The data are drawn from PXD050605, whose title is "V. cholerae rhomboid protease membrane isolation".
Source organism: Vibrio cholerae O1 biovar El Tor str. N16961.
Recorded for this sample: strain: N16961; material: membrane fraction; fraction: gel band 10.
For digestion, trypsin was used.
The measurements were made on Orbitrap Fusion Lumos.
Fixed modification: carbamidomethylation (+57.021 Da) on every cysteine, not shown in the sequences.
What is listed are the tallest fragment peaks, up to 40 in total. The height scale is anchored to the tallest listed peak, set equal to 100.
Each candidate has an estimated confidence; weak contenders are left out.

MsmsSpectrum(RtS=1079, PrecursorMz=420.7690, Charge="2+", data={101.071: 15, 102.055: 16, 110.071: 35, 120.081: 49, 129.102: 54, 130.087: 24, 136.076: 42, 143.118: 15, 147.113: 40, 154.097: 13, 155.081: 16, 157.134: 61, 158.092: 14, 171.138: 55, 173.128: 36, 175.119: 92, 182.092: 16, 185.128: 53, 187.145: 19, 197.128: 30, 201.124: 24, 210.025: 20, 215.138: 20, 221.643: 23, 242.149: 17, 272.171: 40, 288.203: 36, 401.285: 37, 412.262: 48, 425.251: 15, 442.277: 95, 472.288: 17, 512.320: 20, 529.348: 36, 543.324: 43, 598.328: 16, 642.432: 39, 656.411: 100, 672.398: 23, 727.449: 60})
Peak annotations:
175.119,y1
288.203,y2
442.277,y4
221.643,y4^2
543.324,y5
656.411,y6
727.449,y7
185.128,b2
158.092,y1-17
425.251,y4-17
157.134,a2
155.081,PG internal
187.145,LT-28 internal
197.128,LT-18 internal
215.138,LT internal
Potential peptides:
- LALTPGIR (0.99)
Formula: C38H69N11O10 | Calculated mass: 839.5229 Da | Matched intensity: 47% | Bonds covered: 6 of 7 | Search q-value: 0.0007 | From protein: Sulfate transporter CysZ (cysZ, Q9KTD3) | Position in protein: 18-25 | Species: Vibrio cholerae | Observed mass: 839.523 Da